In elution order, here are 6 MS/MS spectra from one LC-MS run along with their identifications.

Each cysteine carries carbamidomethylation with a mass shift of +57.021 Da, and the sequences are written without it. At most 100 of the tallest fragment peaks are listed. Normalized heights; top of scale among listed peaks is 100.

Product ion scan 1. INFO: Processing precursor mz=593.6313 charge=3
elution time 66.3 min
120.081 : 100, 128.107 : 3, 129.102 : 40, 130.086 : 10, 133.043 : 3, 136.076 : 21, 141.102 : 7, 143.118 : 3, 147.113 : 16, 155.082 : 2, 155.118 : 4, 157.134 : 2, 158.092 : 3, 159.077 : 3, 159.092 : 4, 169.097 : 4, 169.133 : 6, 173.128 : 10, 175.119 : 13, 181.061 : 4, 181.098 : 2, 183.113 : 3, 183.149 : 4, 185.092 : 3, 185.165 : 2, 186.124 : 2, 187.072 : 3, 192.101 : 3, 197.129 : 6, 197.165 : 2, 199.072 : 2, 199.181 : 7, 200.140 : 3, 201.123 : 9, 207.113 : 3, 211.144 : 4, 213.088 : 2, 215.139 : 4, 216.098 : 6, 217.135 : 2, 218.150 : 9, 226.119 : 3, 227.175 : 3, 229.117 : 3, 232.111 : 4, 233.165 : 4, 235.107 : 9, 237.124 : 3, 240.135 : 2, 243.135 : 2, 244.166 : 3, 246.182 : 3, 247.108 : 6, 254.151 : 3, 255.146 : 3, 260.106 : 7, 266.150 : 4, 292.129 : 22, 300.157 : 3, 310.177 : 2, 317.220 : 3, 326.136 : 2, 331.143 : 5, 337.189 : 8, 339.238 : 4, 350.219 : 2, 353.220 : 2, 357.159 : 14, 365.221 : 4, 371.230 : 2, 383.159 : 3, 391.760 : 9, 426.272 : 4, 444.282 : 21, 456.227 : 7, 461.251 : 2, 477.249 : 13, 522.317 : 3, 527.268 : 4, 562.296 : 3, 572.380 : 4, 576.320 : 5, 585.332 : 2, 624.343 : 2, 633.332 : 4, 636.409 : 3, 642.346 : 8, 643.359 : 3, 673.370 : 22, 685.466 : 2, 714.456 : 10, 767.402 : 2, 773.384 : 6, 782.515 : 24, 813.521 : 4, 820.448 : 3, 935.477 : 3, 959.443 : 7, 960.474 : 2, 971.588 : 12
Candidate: KIEE(me)AGMADFPVCVAK
Match probability: 0.85
Backbone bonds with an ion: 12 of 15 | Precursor neutral mass: 1777.872 Da | Order not fixed by the main ion series: K1-E3, E4-A5
Peaks accounted for: imm(F) 120.081; y1-H2O 129.102; y6 673.370; y1 147.113; int. PVC 357.159; y4 477.249; y1-NH3 130.086; y2 218.150; y2-NH3 201.123; y6++ 337.189; b6 642.346; b9 959.443; int. AGM 260.106; int. PVCV 456.227; b7 773.384; y5 576.320; int. CVA 331.143; int. PVCVA 527.268; imm(C(cam)) 133.043; y3 317.220; y7 820.448; y8 935.477; y2-H2O 200.140; b5 585.332; b6-H2O 624.343; b3-H2O 353.220; b3 371.230

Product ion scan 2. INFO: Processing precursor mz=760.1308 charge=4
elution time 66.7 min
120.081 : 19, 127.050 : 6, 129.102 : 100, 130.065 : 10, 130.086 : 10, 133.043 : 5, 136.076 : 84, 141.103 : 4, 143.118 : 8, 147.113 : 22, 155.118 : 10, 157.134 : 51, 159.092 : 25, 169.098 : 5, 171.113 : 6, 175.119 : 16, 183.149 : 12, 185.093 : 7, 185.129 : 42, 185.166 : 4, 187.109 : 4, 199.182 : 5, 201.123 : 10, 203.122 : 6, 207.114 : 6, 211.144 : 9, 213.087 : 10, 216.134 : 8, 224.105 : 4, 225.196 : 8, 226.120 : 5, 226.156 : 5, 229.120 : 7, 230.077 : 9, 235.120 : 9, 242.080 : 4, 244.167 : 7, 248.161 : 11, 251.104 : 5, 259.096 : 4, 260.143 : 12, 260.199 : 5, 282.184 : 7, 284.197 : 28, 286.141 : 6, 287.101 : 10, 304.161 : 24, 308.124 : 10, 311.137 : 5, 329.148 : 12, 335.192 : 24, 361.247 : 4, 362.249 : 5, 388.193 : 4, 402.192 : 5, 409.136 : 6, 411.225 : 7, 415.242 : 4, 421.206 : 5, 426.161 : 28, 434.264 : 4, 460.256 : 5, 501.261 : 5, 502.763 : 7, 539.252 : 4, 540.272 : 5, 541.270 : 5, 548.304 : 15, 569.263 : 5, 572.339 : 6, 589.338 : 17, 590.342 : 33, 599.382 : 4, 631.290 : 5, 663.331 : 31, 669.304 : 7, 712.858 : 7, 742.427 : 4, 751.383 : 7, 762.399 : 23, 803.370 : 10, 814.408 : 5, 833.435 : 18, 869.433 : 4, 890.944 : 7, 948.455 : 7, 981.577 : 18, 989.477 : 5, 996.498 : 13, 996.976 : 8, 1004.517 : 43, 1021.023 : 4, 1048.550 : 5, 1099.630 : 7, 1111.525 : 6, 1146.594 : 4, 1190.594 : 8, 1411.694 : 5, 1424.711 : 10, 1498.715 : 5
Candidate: ALVMKPLAEEEAQSKNWDYAVDNVSTK as its M+1 isotope
Match probability: 0.98
Backbone bonds with an ion: 13 of 26 | Precursor neutral mass: 3036.494 Da (M+1 peak) | Order not fixed by the main ion series: A1-L2, K5-W17
Peaks accounted for: y1-H2O 129.102; imm(Y) 136.076; a2 157.134; b2 185.129; y6 663.331; b3 284.197; y3 335.192; y7 762.399; y1 147.113; y8 833.435; y5 548.304; y9 996.498; int. EAQ 329.148; y2 248.161; y1-NH3 130.086; int. PLA 282.184; int. PLAE 411.225; y10 1111.525; int. AVD 286.141; int. EAQ-H2O 311.137; y4 434.264; b4 415.242

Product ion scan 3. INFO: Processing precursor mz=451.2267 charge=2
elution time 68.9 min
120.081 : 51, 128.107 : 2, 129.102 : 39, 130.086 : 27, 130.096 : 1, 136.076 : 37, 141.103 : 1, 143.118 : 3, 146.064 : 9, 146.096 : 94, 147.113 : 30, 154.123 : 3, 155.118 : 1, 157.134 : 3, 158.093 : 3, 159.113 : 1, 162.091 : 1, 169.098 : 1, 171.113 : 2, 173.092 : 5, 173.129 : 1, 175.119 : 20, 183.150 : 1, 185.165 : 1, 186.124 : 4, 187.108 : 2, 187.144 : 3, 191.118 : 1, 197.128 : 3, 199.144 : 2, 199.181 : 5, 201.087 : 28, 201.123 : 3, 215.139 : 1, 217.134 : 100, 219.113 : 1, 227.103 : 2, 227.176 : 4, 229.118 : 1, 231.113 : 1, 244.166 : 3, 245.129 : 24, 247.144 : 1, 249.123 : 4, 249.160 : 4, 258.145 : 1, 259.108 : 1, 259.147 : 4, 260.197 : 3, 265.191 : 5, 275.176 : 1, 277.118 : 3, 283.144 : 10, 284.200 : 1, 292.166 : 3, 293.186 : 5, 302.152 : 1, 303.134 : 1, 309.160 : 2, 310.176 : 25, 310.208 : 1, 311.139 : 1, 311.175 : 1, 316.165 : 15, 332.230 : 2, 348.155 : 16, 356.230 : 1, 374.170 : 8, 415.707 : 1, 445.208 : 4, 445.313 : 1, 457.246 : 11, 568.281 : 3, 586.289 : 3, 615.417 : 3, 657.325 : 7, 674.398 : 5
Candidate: (+26)-AFAEFYK
Match probability: 0.90
Backbone bonds with an ion: 5 of 6 | Precursor neutral mass: 900.439 Da | Order not fixed by the main ion series: A1-F2
Peaks accounted for: a2 217.134; imm(F) 120.081; y1-H2O 129.102; imm(Y) 136.076; y1 147.113; int. AE 201.087; y1-NH3 130.086; y2 310.176; b2 245.129; int. FAE 348.155; b3 316.165; y3 457.246; int. FY-CO 283.144; y5 657.325; int. AE-CO 173.092; int. EF-CO 249.123; b4 445.208; int. EF 277.118; y4-H2O 568.281; y2-H2O 292.166; y4 586.289; int. FY 311.139; int. EF-H2O 259.108; int. FA 219.113; int. FA-CO 191.118

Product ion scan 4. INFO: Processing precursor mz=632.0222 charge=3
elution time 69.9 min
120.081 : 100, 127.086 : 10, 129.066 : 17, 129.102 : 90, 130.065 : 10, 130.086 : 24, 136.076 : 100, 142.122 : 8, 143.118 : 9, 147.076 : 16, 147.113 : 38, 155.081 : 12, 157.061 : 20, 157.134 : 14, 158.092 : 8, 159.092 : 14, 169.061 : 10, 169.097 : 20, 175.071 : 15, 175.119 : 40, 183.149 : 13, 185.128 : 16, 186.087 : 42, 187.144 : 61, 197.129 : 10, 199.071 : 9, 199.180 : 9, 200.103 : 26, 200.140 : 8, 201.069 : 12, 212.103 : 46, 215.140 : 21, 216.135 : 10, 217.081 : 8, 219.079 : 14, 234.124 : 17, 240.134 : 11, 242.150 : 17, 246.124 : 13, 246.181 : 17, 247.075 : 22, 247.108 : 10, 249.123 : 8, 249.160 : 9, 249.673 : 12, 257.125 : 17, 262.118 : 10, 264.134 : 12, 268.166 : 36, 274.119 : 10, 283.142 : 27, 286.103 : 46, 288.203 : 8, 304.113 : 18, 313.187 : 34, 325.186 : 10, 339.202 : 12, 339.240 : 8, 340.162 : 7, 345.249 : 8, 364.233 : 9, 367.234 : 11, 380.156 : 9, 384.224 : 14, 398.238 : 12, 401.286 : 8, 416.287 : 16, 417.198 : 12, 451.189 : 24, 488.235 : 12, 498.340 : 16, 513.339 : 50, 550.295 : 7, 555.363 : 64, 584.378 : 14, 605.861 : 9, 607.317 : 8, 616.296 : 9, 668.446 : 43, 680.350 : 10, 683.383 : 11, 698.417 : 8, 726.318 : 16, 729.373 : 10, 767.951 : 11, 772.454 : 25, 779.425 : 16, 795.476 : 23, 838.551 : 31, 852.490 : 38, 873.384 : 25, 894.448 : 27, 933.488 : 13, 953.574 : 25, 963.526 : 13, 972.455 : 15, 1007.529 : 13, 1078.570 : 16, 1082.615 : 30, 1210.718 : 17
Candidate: SSEIAQLAIQGPNAPAVVK as its M+1 isotope
Match probability: 0.99
Backbone bonds with an ion: 15 of 18 | Precursor neutral mass: 1893.045 Da (M+1 peak) | Order not fixed by the main ion series: A8-Q10
Peaks accounted for: y1-H2O 129.102; y5 513.339; b3-H2O 286.103; y1 147.113; y9 852.490; int. PAV 268.166; int. IAQ 313.187; int. QGP 283.142; y1-NH3 130.086; y8 795.476; b2-H2O 157.061; b3 304.113; y2 246.181; y4 416.287; a2 147.076; b2 175.071; int. AQLA 384.224; y6 584.378; y10-NH3 963.526; y8++ 398.238; b5 488.235; b4 417.198; int. APAV 339.202; int. APA 240.134; int. PAVV 367.234; b7 729.373; b6 616.296; y7 698.417; y3 345.249; int. GPNA 340.162; int. PNAPAV 550.295

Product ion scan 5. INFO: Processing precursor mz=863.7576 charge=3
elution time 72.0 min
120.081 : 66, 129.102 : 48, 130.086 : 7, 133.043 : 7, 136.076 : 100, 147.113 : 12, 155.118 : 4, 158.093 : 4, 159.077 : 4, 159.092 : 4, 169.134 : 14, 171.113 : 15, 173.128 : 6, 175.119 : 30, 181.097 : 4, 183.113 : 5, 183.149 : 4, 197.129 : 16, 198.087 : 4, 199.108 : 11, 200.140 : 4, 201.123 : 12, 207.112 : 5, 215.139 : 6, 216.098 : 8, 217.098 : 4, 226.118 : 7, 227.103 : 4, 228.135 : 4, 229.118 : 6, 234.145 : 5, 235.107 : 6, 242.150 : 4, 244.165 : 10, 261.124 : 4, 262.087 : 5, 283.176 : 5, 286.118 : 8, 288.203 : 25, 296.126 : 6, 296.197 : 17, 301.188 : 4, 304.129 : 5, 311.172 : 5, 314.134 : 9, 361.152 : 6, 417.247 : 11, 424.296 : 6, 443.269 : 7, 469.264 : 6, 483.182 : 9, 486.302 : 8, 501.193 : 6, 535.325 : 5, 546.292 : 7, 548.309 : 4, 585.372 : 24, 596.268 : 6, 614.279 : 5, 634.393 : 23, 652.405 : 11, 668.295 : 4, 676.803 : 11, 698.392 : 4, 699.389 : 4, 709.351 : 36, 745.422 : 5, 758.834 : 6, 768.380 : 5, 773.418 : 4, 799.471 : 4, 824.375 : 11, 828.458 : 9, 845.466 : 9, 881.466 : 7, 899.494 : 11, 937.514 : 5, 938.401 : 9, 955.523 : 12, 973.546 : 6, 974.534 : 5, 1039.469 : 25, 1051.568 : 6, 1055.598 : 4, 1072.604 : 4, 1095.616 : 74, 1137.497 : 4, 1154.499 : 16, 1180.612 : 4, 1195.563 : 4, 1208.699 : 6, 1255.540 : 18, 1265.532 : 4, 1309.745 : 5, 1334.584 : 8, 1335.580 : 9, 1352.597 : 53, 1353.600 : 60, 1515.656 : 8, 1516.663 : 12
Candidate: EVKPVVFSSVYPTDTNDYEELR as its M+2 isotope
Match probability: 0.99
Backbone bonds with an ion: 15 of 21 | Precursor neutral mass: 2588.251 Da (M+2 peak) | Order not fixed by the main ion series: E1-V2, K3-V6, T15-N16
Peaks accounted for: imm(Y) 136.076; imm(F) 120.081; y11 isotope 1353.600; y11 1352.597; y5 709.351; y1 175.119; y8 1039.469; y2 288.203; b6-H2O 634.393; y10 1255.540; int. PVV 296.197; y9 1154.499; int. PV 197.129; int. PT-CO 171.113; int. PV-CO 169.134; y12 isotope 1516.663; a2 201.123; b9-H2O 955.523; y3 417.247; int. PT 199.108; b6 652.405; y6 824.375; y11++ 676.803; int. PTD 314.134; y11-NH3 1335.580; y12 1515.656; int. TN 216.098; y11-H2O 1334.584; int. PVVF 443.269; y4 546.292; b2 229.118; b9 973.546; int. FS 235.107; int. PTD-H2O 296.126; b5-H2O 535.325; int. FS-CO 207.112; y1-NH3 158.093; int. TN-H2O 198.087; int. YP 261.124; b7 799.471; int. FS-H2O 217.098; int. PT-H2O 181.097; b10 1072.604; y11-NH3++ 668.295

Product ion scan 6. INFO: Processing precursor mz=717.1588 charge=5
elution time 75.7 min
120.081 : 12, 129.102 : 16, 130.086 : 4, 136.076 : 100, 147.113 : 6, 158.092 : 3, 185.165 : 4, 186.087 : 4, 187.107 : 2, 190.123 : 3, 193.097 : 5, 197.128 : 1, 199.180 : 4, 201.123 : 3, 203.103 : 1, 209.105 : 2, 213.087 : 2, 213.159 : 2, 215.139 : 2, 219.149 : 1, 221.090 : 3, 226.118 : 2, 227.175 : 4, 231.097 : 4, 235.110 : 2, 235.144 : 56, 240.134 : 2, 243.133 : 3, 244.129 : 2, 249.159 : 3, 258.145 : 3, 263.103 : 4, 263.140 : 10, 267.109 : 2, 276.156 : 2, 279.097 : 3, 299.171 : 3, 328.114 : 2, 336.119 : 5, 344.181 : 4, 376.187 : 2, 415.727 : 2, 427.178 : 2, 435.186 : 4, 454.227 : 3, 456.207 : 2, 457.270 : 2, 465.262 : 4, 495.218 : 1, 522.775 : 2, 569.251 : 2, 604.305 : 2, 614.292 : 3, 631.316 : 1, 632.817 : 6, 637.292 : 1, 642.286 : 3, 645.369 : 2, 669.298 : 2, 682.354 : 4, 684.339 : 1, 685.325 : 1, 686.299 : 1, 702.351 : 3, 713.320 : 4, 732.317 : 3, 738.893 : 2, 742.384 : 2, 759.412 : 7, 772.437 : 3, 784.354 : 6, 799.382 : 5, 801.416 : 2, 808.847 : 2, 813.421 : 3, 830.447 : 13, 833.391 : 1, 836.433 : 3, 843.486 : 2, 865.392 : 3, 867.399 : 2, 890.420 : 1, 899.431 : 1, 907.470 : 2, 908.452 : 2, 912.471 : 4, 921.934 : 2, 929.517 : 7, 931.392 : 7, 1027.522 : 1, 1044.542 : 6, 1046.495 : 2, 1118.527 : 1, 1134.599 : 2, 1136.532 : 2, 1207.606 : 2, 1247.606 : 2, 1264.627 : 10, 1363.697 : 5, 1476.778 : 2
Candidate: YVFDIEHAAM(ox)PDDKTELIIVGYDVANNRVEK as its M+1 isotope
Match probability: 0.90
Backbone bonds with an ion: 13 of 30 | Precursor neutral mass: 3580.758 Da (M+1 peak) | Order not fixed by the main ion series: Y1-V2, F3-A9, M10-I18, N27-V29
Peaks accounted for: imm(Y) 136.076; a2 235.144; y1-H2O 129.102; y7 830.447; imm(F) 120.081; b2 263.140; y11 1264.627; y8 929.517; y6 759.412; y9 1044.542; y1 147.113; y11++ 632.817; int. GY-CO 193.097; int. GYD 336.119; y12 1363.697; y1-NH3 130.086; int. LI-CO 199.180; int. TEL 344.181; int. LI 227.175; int. IV-CO 185.165; int. FD 263.103; int. TE 231.097; int. AN 186.087; y12++ 682.354; y8++ 465.262; int. VGYD 435.186; int. YD 279.097; int. IE 243.133; int. GY 221.090; y2-H2O 258.145; y7-NH3 813.421; int. AN-CO 158.092; int. PDDK 456.207; int. IV 213.159; y10 1207.606; y5 645.369; y13++ 738.893; int. IE-CO 215.139; int. PDD 328.114; y9++ 522.775; int. EH 267.109; b9 1046.495; int. PD 213.087; y13 1476.778; y7++ 415.727; int. HA 209.105; y10++ 604.305; y6-NH3 742.384; y11-NH3 1247.606; y2 276.156; int. HAAM(ox) 427.178; int. DK 244.129; int. FDI 376.187; y9-NH3 1027.522; int. PDDKTE 686.299; int. TE-CO 203.103; int. DIEH 495.218

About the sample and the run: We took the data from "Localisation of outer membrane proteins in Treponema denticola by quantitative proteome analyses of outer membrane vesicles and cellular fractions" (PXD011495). The origin of the sample is Treponema denticola ATCC 35405. Proteins were proteolysed with trypsin. Instrument used: Q Exactive.